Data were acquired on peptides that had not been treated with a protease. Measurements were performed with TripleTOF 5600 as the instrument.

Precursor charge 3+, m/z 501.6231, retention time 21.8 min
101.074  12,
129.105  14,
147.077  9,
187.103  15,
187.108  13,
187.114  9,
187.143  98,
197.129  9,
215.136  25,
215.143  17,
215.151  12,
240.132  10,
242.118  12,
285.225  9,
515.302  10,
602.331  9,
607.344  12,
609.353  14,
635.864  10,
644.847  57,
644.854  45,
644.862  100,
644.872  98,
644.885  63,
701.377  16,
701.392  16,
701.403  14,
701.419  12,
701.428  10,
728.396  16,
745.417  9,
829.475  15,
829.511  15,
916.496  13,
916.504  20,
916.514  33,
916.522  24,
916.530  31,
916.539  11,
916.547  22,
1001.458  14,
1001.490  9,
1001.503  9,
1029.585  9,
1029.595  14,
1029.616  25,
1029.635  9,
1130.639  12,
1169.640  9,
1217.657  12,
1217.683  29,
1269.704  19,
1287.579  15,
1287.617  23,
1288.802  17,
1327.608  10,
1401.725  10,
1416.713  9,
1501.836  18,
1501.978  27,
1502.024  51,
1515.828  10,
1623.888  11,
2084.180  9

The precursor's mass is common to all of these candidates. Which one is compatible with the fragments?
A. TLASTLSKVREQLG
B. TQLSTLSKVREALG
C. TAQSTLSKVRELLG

A, i.e. TLASTLSKVREQLG. Matched ions (b and y): 12 for A, 1 for B and 2 for C.

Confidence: 99%
Peak labels:
602.331	y5
701.392	y6
829.475	y7
916.522	y8
1029.595	y9
515.302	y9 2+
1130.639	y10
1217.683	y11
609.353	y11 2+
644.862	y12 2+
701.403	y13 2+
215.136	b2
635.864	y12-H2O 2+
197.129	b2-H2O
1169.640	b11-NH3
187.143	a2